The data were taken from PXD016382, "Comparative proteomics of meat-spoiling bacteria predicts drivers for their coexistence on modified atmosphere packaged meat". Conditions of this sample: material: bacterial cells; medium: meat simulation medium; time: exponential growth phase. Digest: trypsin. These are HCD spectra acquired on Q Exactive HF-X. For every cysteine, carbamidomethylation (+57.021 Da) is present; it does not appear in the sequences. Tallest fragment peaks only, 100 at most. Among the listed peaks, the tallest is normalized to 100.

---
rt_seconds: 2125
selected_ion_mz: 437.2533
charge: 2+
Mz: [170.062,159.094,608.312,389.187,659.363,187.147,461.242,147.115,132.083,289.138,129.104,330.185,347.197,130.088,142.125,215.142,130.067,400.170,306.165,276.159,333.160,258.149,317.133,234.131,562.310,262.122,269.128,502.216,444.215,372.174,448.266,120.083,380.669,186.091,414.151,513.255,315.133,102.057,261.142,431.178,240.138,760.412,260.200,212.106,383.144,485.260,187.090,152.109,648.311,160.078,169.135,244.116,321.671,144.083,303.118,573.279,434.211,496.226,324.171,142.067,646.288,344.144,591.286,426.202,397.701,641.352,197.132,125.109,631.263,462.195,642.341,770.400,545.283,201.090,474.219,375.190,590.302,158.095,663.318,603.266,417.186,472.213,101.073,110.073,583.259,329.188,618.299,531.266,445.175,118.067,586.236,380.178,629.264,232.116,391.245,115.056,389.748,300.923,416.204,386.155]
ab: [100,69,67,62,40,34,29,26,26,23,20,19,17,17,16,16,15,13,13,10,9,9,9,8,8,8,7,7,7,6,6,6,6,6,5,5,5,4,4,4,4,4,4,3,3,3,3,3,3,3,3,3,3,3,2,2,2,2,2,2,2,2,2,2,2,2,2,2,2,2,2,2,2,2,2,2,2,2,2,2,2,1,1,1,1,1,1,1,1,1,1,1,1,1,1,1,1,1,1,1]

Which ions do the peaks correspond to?
129.10	y1-18
130.09	y1-17
147.12	y1
187.15	a2
197.13	b2-18
215.14	b2
260.20	y2
269.13	int PNG
303.12	int NGM
321.67	y6-17^2+
330.19	y6^2+
391.25	y3
400.17	int PNGM
416.20	int NGMI
448.27	y4
513.26	int PNGMI
545.28	y5-17
562.31	y5
642.34	y6-17
659.36	y6
760.41	y7

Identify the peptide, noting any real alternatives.
1) ITPNGMIK [0.99]

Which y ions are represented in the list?
y1, y2, y3, y4, y5, y6 and y7.

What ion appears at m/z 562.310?
mz=562.310; ion=y5; description=the last 5 residues (NGMIK), charge 1+

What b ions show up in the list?
b2.

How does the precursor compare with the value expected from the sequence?
By calculation the m/z is 437.2468, which means an error of +14.9 ppm.